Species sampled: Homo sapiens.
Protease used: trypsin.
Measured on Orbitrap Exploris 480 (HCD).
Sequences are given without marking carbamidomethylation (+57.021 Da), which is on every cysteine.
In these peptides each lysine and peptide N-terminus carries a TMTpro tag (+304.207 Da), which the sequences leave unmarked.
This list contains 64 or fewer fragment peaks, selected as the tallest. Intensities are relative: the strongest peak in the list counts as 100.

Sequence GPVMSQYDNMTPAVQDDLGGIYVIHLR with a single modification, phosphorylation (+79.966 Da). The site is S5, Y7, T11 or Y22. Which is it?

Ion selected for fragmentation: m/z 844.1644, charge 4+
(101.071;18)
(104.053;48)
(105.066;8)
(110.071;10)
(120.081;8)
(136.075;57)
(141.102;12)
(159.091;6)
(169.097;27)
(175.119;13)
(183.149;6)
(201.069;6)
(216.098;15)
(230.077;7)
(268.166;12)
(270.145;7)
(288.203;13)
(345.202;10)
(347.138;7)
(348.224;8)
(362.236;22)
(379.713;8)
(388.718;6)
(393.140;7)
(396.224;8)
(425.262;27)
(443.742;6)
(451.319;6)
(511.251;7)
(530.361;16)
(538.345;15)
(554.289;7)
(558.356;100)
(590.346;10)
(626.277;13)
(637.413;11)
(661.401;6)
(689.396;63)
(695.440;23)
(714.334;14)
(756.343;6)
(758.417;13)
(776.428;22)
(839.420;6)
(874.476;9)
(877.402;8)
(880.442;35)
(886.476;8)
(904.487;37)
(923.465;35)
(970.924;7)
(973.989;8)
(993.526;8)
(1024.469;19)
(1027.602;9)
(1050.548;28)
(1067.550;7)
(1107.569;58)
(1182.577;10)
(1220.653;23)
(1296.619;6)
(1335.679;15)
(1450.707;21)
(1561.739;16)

Putting the modification on Y22 matches y6+ at 880.442, y16++ at 923.465 and y9+ at 1107.569; putting it on T11 does not. Modification at Y22 explains y6+ at 880.442, y16++ at 923.465 and y9+ at 1107.569; modification at Y7 does not. When tested against b6+ at 904.487, y16++ at 923.465 and y9+ at 1107.569, the placement at Y22 holds and the placement at S5 does not. Result: site Y22, GPVMSQYDNMTPAVQDDLGGIY[Phospho]VIHLR.

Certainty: 0.99
Annotation:
- y1+, 175.119
- y2+, 288.203
- y3+, 425.262
- y4+, 538.345
- y5+, 637.413
- y6+, 880.442
- y7+, 993.526
- y8+, 1050.548
- y9+, 1107.569
- y9++, 554.289
- y10+, 1220.653
- y11+, 1335.679
- y12+, 1450.707
- y14++, 839.420
- y16++, 923.465
- y17++, 973.989
- b1+, 362.236
- b3+, 558.356
- b4+, 689.396
- b5+, 776.428
- b6+, 904.487
- b7+, 1067.550
- b8+, 1182.577
- b9+, 1296.619
- y13-NH3+, 1561.739
- b5-H2O+, 758.417
- b6-H2O+, 886.476
- a3+, 530.361
- a4+, 661.401
- PA-CO internal, 141.102
- PA internal, 169.097
- SQ internal, 216.098
- DN internal, 230.077
- PAV internal, 268.166
- TPA internal, 270.145
- MSQ internal, 347.138
- YDN internal, 393.140
- PAVQ internal, 396.224
- PAVQD internal, 511.251
- PAVQDD internal, 626.277
- imm Q, 101.071
- imm M, 104.053
- imm H, 110.071
- imm Y, 136.075